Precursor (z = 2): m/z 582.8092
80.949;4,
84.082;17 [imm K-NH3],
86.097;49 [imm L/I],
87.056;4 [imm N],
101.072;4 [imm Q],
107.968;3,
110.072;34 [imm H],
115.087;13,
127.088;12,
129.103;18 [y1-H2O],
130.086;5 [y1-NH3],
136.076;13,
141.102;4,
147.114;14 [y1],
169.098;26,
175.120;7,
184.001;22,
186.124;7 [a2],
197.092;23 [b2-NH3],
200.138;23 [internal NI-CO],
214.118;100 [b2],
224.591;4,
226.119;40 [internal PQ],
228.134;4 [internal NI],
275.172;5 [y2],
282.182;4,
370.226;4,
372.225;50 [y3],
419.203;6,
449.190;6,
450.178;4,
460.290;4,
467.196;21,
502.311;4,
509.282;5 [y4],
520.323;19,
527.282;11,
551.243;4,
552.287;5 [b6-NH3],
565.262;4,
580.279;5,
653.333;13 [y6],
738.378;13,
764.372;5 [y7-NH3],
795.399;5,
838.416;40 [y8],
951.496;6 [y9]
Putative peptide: VNIGQGSHPQK
Confidence in the match: near certain, 99%
Chemical formula: C49H81N17O16
Precursor mass error: -0.7 ppm
Explained intensity: 68%
Taxon: Homo sapiens
Measured neutral mass: 1163.604 Da
Order not fixed by the main ion series: V1-N2, G4-Q5, G6-S7

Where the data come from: Taxonomy: Homo sapiens. The study examines how intrinsic aging and photoaging change the proteomic composition of the human dermal extracellular matrix. Skin from six donors in two groups (likely young and aged) was sampled at the hip, the inner arm (sun-protected) and the forearm (sun-exposed). Each sample was split into sequential cellular, soluble ECM and insoluble ECM fractions, which were analysed separately. Recorded for this sample: material: skin, inner arm (sun-protected); extract: cellular fraction (NaCl/CHAPS). Protease: trypsin. Tandem mass spectra were obtained on LTQ Orbitrap Velos.